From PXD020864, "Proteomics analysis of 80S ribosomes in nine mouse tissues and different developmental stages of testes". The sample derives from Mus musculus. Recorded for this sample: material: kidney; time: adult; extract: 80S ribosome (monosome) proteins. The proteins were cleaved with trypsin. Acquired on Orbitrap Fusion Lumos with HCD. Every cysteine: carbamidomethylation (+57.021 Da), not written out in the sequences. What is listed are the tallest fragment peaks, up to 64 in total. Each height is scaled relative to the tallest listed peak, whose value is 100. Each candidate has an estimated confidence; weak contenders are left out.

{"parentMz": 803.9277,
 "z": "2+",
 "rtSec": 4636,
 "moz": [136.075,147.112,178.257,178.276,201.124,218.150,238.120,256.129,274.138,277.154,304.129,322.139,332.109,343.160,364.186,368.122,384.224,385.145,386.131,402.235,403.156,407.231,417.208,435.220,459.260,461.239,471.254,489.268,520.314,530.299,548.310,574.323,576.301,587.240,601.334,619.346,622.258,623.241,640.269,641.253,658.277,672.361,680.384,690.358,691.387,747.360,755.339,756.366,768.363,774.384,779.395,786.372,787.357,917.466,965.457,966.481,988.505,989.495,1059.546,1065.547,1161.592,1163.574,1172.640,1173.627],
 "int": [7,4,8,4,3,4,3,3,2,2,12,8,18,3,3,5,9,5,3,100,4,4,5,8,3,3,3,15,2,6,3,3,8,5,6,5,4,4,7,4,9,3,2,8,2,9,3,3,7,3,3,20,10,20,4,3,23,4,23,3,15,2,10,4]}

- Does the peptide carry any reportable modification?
  No, none to report.

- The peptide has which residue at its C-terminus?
  K, that is, lysine.

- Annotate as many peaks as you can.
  {"147.112": "y1 +K", "218.150": "y2 +A", "402.235": "y4 +PS", "489.268": "y5 +S", "576.301": "y6 +S", "747.360": "y8 +GN", "917.466": "y10 +LG", "988.505": "y11 +A", "1059.546": "y12 +A", "1172.640": "y13 +L", "322.139": "b3 +ASY", "435.220": "b4 +L", "548.310": "b5 +L", "619.346": "b6 +A", "201.124": "y2-17", "384.224": "y4-18", "471.254": "y5-18", "786.372": "y9-18", "787.357": "y9-17", "304.129": "b3-18", "417.208": "b4-18", "530.299": "b5-18", "601.334": "b6-18", "672.361": "b7-18", "407.231": "a4", "520.314": "a5", "238.120": "int PSA-18", "256.129": "int PSA", "277.154": "int YL", "343.160": "int SPSA", "364.186": "int SYL", "136.075": "immonium Y"}

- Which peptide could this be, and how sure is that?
  ASYLLAALGGNSSPSAK
P(correct): 0.99

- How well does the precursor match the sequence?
  The calculated m/z equals 803.9254; accordingly, the error equals +2.9 ppm.